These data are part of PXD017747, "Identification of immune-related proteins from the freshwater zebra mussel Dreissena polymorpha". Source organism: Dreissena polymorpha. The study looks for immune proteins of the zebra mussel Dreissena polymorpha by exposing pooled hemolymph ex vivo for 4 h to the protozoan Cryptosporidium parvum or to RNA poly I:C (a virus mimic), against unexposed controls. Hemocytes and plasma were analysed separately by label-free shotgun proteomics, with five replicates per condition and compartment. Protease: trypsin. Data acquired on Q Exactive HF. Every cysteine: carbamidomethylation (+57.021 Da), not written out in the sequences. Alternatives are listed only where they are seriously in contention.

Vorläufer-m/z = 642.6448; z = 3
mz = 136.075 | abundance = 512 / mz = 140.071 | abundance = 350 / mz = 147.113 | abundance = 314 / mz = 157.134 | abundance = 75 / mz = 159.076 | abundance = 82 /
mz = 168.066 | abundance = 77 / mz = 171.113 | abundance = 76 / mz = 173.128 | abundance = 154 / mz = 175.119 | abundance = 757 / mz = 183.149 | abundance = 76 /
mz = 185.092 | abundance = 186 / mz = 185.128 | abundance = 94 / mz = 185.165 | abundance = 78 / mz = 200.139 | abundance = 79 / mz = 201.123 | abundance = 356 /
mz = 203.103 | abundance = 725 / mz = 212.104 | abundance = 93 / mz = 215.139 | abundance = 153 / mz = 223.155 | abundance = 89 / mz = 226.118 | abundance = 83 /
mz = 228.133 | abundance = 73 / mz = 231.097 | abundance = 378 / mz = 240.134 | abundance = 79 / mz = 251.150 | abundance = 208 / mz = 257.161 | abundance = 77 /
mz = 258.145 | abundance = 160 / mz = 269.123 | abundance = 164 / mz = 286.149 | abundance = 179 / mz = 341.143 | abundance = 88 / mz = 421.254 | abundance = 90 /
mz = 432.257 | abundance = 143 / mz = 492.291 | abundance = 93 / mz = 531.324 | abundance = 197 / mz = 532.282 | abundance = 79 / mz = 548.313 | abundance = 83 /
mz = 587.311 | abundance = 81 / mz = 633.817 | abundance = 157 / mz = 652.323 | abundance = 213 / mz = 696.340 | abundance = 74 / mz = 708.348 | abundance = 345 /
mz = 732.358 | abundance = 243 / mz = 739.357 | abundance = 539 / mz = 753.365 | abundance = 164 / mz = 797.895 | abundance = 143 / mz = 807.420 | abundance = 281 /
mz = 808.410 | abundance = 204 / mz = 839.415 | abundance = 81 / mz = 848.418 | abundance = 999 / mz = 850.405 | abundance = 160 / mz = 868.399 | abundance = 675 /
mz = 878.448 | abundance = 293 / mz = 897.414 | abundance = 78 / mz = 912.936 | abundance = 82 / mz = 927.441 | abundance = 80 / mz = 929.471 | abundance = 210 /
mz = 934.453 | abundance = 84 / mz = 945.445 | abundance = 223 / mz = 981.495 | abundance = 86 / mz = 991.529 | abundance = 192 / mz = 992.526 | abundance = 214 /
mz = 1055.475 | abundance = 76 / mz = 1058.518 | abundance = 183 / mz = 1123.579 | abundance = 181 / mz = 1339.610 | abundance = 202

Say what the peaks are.
175.119 y1 | 421.254 y3 | 492.291 y4 | 652.323 y5 | 739.357 y6 | 868.399 y7 | 981.495 y8 | 1339.610 y11 | 797.895 y13²⁺ | 848.418 y14²⁺ | 912.936 y15²⁺ | 231.097 b2 | 587.311 b5 | 945.445 b8 | 1058.518 b9 | 257.161 y2-NH3 | 839.415 y14-H2O²⁺ | 927.441 b8-H2O | 203.103 a2 | 173.128 internal TV-CO | 201.123 internal TV | 215.139 internal TI

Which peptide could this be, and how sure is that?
{"TETVRPCTIESCAFVR": "secure, 99%"}
Likely co-fragmented peptide: VKFSPDGAMLAVCTGSKR, 3+, precursor 642.00. Ions: 548.313 y5 | 708.348 y6 | 878.448 y8 | 991.529 y9